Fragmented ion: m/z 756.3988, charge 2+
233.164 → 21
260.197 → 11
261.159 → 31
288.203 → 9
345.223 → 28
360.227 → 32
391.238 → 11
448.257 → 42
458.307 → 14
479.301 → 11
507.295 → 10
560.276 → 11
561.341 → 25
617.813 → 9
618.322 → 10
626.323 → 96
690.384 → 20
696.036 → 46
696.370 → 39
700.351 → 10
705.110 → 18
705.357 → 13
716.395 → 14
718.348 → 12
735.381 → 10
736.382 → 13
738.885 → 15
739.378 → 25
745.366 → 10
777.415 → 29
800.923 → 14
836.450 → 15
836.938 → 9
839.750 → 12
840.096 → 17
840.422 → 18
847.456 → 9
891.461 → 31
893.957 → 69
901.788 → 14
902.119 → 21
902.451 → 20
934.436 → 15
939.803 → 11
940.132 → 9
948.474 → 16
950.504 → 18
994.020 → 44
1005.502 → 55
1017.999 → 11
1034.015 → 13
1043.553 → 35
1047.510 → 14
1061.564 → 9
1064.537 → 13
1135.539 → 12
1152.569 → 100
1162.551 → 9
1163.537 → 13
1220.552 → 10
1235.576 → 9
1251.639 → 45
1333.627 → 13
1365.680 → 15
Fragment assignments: 233.164 [a2], 260.197 [y2], 261.159 [b2], 360.227 [b3], 391.238 [y3], 448.257 [y4], 479.301 [a4], 507.295 [b4], 561.341 [y5], 617.813 [y11-NH3++], 626.323 [y11++], 690.384 [y6], 718.348 [b6-NH3], 735.381 [b6], 777.415 [y7], 891.461 [y8], 934.436 [b8-NH3], 1005.502 [y9], 1047.510 [b9-NH3], 1064.537 [b9], 1135.539 [y10-NH3], 1152.569 [y10], 1235.576 [b11-NH3], 1251.639 [y11], 1365.680 [b12]
Leading candidate: LFVFNNSELGMIK (99%)
Mods: none; Molecular formula: C70H110N16O19S; Theoretical neutral mass: 1510.7854 Da; Cleavages seen: 11 of 12; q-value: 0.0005; Measured neutral mass: 1510.783 Da; Residues the ladder does not order: L1-F2

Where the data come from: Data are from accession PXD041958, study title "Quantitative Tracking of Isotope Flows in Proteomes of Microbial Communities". Recorded for this sample: organism: acid mine drainage microbial community; material: biofilm; time: time point 0; setting: laboratory bioreactor, 40 °C, aerobic. Proteins were cut into peptides with trypsin. Run on LTQ Orbitrap Velos, fragmented with CID.